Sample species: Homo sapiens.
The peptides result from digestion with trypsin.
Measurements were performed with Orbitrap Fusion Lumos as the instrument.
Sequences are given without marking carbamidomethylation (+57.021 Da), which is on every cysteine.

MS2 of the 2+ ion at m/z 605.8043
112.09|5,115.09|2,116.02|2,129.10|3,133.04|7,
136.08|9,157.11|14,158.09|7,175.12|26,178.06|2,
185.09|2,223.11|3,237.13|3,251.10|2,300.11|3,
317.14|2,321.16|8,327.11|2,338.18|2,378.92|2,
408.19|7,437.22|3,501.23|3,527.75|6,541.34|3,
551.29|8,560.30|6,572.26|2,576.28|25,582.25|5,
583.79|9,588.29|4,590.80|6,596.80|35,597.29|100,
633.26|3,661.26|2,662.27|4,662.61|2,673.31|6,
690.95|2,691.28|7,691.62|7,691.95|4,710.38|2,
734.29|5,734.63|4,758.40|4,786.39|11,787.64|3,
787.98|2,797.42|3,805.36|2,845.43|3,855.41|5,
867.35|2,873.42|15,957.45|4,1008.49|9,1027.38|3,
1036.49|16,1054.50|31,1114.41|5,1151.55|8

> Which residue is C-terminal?
R (arginine).

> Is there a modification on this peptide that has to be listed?
None to report.

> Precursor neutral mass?
1209.594 Da [(m/z − 1.00728) × 2].

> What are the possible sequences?
RPCSATISYR
Reliability: 0.99
Competing matches: none close

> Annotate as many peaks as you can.
* 112.09 = Imm-R-NH3
* 133.04 = Imm-C(cam)
* 136.08 = Imm-Y
* 157.11 = y1-H2O+
* 158.09 = y1-NH3+
* 175.12 = y1+
* 223.11 = SY-CO internal
* 237.13 = b2-NH3+
* 251.10 = SY internal
* 321.16 = y2-NH3+
* 338.18 = y2+
* 408.19 = y3-NH3+
* 437.22 = b8++
* 501.23 = b4+
* 527.75 = y9++
* 572.26 = b5+
* 596.80 = prec-H2O++
* 597.29 = prec-NH3++
* 673.31 = b6+
* 710.38 = y6+
* 758.40 = a7+
* 786.39 = b7+
* 797.42 = y7+
* 845.43 = a8+
* 855.41 = b8-H2O+
* 873.42 = b8+
* 957.45 = y8+
* 1008.49 = a9+
* 1036.49 = b9+
* 1054.50 = y9+

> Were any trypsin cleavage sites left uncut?
No missed sites.

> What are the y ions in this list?
y1, y2, y6, y7, y8 and y9.

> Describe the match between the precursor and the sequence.
Expected m/z 605.8035; deviation +1.3 ppm.

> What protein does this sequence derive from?
Keratin-associated protein 16-1 (KRTAP16-1, A8MUX0), residues 385 to 394.